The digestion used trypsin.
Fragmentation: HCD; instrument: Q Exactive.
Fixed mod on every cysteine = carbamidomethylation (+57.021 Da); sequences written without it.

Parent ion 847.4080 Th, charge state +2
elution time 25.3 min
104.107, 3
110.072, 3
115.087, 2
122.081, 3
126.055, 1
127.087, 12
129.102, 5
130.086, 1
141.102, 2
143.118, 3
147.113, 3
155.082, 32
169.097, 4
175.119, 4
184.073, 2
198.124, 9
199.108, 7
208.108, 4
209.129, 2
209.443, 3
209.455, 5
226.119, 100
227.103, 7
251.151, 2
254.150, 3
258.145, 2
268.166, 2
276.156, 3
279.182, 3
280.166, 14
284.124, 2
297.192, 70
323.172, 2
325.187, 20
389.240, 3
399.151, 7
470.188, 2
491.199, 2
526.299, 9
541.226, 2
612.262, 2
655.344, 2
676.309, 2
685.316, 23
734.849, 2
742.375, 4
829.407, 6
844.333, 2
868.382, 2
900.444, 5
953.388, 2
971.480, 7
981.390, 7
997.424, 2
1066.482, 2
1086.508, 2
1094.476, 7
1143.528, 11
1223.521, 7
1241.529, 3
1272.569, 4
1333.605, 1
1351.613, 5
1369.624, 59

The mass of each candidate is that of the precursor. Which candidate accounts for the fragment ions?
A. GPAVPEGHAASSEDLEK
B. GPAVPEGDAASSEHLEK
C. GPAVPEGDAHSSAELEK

Option B, GPAVPEGDAASSEHLEK. Matched b and y ions by option: 12 for A, 18 for B and 14 for C.

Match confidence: 99%
Fragment assignments: 110.072: immonium H, 127.087: a2, 129.102: y1-H2O, 130.086: y1-NH3, 141.102: internal PA-CO, 147.113: y1, 155.082: b2, 169.097: internal PA, 198.124: a3, 199.108: internal PE-CO, 208.108: b3-H2O, 226.119: b3, 227.103: internal PE, 251.151: internal HL, 258.145: y2-H2O, 268.166: internal PAV, 276.156: y2, 284.124: internal PEG, 297.192: a4, 325.187: b4, 389.240: y3, 399.151: internal PEGD, 470.188: internal PEGDA, 526.299: y4, 541.226: internal PEGDAA, 655.344: y5, 676.309: y13-H2O++, 685.316: y13++, 734.849: y14++, 742.375: y6, 829.407: y7, 900.444: y8, 971.480: y9, 1086.508: y10, 1143.528: y11, 1272.569: y12, 1351.613: y13-H2O, 1369.624: y13